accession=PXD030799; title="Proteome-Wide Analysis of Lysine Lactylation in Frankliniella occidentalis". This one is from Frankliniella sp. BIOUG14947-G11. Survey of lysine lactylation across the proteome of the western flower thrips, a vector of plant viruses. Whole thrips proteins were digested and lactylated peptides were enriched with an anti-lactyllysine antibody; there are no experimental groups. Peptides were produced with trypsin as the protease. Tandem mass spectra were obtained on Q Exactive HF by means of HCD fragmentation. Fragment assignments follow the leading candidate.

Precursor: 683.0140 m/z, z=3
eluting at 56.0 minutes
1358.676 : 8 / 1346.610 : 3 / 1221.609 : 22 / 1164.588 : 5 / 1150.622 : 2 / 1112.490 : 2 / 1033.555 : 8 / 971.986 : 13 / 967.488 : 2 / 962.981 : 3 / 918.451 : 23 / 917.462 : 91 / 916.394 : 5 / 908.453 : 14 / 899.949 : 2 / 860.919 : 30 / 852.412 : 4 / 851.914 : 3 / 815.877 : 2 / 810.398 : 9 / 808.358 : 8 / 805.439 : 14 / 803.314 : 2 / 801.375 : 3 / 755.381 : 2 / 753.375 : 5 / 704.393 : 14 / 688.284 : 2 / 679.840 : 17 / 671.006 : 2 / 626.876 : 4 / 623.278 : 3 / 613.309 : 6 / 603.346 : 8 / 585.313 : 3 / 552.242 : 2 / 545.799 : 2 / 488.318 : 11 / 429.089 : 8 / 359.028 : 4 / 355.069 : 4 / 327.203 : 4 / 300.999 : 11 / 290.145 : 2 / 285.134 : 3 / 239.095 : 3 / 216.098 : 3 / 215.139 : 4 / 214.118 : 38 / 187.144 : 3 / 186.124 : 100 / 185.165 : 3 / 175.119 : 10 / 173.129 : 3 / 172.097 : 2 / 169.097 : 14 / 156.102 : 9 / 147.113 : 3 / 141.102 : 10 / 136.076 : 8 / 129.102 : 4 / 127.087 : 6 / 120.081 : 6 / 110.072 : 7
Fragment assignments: 175.119 (y1+), 488.318 (y3+), 603.346 (y4+), 704.393 (y5+), 805.439 (y6+), 1033.555 (y8+), 1164.588 (y9+), 1221.609 (y10+), 1358.676 (y11+), 679.840 (y11++), 753.375 (y12++), 810.398 (y13++), 860.919 (y14++), 917.462 (y15++), 214.118 (b2+), 327.203 (b3+), 851.914 (y14-H2O++), 852.412 (y14-NH3++), 908.453 (y15-H2O++), 1112.490 (b10-NH3+), 186.124 (a2+), 187.144 (internal LT-CO), 215.139 (internal LT), 216.098 (internal TN), 285.134 (internal FH), 110.072 (immonium H), 120.081 (immonium F)
Shortlist:
#1 NVLTNFHGMDLTTDK[Lactyl]LR, 90%
Chemical formula: C88H143N25O29S; Mass error: -0.1 ppm; Bond coverage: 13 of 16; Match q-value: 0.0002; Residues the ladder does not order: N1-V2, D10-L11, K15-L16